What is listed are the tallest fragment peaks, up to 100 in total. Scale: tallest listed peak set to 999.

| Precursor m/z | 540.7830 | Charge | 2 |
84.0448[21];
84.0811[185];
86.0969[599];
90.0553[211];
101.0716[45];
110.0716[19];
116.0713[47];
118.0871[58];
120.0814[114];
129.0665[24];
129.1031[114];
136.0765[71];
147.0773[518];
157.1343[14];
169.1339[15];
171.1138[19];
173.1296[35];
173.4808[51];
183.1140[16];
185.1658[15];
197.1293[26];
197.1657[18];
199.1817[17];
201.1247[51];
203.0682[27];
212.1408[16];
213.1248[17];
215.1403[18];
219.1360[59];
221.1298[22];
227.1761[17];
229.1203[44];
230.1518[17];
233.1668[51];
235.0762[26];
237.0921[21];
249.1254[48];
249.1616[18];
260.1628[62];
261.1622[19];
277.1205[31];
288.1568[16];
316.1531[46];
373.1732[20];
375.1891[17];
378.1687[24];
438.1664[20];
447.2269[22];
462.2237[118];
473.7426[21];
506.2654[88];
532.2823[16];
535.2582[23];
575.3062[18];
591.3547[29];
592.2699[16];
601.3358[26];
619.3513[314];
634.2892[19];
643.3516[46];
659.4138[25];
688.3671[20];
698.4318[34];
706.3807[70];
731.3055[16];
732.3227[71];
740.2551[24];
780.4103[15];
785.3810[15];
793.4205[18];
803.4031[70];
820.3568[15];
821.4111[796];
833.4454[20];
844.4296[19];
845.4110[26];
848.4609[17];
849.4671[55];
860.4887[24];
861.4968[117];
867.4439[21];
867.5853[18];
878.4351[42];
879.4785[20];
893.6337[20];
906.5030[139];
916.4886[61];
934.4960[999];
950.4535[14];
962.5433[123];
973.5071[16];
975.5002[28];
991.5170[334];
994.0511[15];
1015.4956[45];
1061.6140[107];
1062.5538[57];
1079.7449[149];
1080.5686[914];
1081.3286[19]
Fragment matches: 90.06 y1, 147.08 y2, 260.16 y3, 375.19 y4, 462.22 y5, 575.31 y6, 230.15 b2, 506.27 b4, 619.35 b5, 706.38 b6, 821.41 b7, 934.50 b8, 991.52 b9, 129.07 y2-H2O, 212.14 b2-H2O, 213.12 b2-NH3, 601.34 b5-H2O, 688.37 b6-H2O, 803.40 b7-H2O, 916.49 b8-H2O, 973.51 b9-H2O, 591.35 a5, 793.42 a7, 906.50 a8, 1080.57 parent, 171.11 int(IG), 173.13 int(IS-CO), 183.11 int(IS-H2O), 201.12 int(IS), 203.07 int(SD), 221.13 int(TF-CO), 229.12 int(DI), 249.13 int(TF), 277.12 int(FE), 316.15 int(ISD), 373.17 int(SDIG), 378.17 int(TFE), 84.04 imm. E-H2O, 84.08 imm. K-NH3, 86.10 imm. L/I, 120.08 imm. F
Peptide matches: {"KTFEISDIGA": "near certain, 99%"}
PTMs: none | Molecular formula: C48H77N11O17 | Backbone bonds with an ion: 7 of 9 | Protein's organism: Homo sapiens | Observed mass: 1079.551 Da
Looks chimeric with: FLADPVSNM(ox)A/2 at m/z 540.76, with 237.09 y2, 261.16 b2, 438.17 y4, 447.23 b4, 634.29 y6, 643.35 b6, 820.36 y8, 844.43 b8

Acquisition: Sample species: Homo sapiens. Sample details: run type: fraction series; strain: SK-N-MC expressing HLA-A*02:01; material: cells; health: Ewing sarcoma; treatment: untreated; extract: HLA class I peptides (bb7.2 immunoprecipitation); fraction: 1. The peptides were not produced by a protease digestion step. Instrument = Orbitrap Fusion.